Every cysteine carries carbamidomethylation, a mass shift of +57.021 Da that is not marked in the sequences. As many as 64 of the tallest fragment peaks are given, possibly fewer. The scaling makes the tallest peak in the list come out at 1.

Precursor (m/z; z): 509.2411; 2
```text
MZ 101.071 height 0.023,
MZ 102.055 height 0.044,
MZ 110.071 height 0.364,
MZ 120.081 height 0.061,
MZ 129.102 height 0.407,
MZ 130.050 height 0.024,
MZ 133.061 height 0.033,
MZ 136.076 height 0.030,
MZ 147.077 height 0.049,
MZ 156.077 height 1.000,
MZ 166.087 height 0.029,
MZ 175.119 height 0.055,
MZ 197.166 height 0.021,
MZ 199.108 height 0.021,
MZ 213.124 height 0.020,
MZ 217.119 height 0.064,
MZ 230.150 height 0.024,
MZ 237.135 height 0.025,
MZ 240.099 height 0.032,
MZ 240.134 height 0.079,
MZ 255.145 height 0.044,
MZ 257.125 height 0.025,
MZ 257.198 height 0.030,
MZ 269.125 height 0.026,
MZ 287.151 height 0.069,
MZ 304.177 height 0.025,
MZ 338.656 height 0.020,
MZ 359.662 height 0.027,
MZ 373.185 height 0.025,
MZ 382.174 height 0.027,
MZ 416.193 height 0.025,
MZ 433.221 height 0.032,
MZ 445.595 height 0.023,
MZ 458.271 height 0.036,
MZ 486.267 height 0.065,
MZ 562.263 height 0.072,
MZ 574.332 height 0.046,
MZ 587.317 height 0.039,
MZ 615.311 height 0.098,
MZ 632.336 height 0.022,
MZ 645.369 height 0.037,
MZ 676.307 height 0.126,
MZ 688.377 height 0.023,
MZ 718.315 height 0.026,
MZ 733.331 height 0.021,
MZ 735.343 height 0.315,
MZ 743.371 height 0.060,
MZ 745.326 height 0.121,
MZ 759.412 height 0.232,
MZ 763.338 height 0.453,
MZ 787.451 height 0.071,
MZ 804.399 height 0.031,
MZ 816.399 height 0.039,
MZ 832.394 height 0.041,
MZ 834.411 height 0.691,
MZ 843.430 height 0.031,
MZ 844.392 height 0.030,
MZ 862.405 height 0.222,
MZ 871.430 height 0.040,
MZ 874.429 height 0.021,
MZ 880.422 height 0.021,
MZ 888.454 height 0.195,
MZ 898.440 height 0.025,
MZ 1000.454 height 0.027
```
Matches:
* FREENSVH (99%)
Elemental formula: C43H64N14O15
Precursor mass error: +0.1 ppm
Backbone bonds with an ion: 6 of 7
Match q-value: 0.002
Protein: alpha-1,2-Mannosidase (mans-1, P90787)
Peptide ends: one end was not made by the enzyme
Residues whose order the peaks leave open: F1-R2
Ion assignments:
y1 +H 156.077
y2 +V 255.145
b2 +FR 304.177
b3 +E 433.221
b4 +E 562.263
b5 +N 676.307
b5^2 338.656
b6 +S 763.338
b6^2 382.174
b7 +V 862.405
y2-18 237.135
b2-17 287.151
b3-17 416.193
b6-18 745.326
b7-18 844.392
a6 735.343
a7 834.411
E immonium 102.055
H immonium 110.071
F immonium 120.081

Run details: The biological material was derived from Caenorhabditis elegans. Experimental condition: strain: syp-4::ha(ie29); gfp::cosa-1(meIs8); genotype: HA-tagged SYP-4, GFP-tagged COSA-1; material: meiotic nuclei from germline; time: young adult (48 hours after L1); medium: peptone-enriched nematode growth medium with E. coli OP50; treatment: bait: anti-HA antibody (SYP-4::HA); extract: anti-HA immunoprecipitation, in-gel digestion. Protein cleavage by chymotrypsin.